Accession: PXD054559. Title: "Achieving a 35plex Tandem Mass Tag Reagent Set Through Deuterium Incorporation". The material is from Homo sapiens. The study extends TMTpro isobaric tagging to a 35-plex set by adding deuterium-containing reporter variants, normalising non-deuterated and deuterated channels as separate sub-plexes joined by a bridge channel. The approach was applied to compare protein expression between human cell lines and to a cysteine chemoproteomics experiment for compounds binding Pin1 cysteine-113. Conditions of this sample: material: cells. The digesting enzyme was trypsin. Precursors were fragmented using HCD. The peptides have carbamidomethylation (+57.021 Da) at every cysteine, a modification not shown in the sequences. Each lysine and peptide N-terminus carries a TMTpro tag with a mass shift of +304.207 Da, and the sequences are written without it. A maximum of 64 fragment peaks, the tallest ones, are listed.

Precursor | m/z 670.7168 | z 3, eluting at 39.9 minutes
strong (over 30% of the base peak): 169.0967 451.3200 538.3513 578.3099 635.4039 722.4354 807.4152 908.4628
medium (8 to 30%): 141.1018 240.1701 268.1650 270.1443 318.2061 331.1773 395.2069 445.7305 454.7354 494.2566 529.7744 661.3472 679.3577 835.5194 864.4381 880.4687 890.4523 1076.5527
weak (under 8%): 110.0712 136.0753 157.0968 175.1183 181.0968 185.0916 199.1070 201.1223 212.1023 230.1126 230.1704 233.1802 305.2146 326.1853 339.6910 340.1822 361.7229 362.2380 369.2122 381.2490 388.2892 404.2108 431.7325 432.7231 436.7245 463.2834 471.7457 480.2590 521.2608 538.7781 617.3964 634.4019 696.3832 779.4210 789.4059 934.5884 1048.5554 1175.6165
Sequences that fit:
* GTDTQTPAVLSPSK | 0.99
PTMs: only the fixed ones; Molecular formula: C75[13C]14H150N18[15N]4O29; Calculated monoisotopic mass: 2009.1290 Da; Precursor mass error: -0.2 ppm; Bond coverage: 12 of 13; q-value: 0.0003; Taxon: Homo sapiens; Precursor neutral mass: 2009.129 Da; Residues whose order the peaks leave open: P7-A8
Matched peaks: 141.1018: int PA-CO | 157.0968: int SP-CO | 169.0967: int PA | 181.0968: int TP-H2O | 185.0916: int SP | 199.1070: int TP | 201.1223: int LS | 212.1023: int TQ-H2O | 230.1126: int TQ | 268.1650: int PAV | 270.1443: int TPA | 305.2146: tag ion | 318.2061: y_3++ | 361.7229: y_4++ | 362.2380: b_1+ | 369.2122: int TPAV | 381.2490: int PAVL | 451.3200: y_1+ | 463.2834: b_2+ | 538.3513: y_2+ | 578.3099: b_3+ | 617.3964: y_3-H2O+ | 635.4039: y_3+ | 661.3472: b_4-H2O+ | 679.3577: b_4+ | 722.4354: y_4+ | 779.4210: a_5+ | 789.4059: b_5-H2O+ | 807.4152: b_5+ | 835.5194: y_5+ | 880.4687: a_6+ | 890.4523: b_6-H2O+ | 908.4628: b_6+ | 934.5884: y_6+ | 1048.5554: a_8+ | 1076.5527: b_8+ | 1175.6165: b_9+